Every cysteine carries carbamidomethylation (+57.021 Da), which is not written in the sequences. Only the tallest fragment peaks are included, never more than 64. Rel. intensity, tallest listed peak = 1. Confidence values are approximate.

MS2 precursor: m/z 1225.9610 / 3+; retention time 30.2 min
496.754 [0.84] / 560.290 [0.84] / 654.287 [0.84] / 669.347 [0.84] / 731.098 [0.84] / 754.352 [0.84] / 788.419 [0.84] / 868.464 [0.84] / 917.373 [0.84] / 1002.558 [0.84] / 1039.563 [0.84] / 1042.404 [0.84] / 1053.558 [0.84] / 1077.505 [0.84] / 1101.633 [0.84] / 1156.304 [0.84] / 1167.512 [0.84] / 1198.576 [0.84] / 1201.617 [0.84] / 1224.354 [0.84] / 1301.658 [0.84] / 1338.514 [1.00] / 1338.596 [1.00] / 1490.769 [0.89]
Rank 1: SLGDKISSTIVAQHAQVPCIPWSGTGVDDVVVDPK
Estimated probability: 60%
Runners-up: anything else (40%)
Ion assignments:
  1490.769 b15-H2O
  788.419 b8
  868.464 b17++
  1002.558 b10
  1053.558 b20++
  1101.633 b11

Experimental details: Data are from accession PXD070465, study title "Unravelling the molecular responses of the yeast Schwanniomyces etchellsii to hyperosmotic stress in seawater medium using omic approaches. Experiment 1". Proteins were proteolysed with trypsin. Data acquired on TripleTOF 6600+.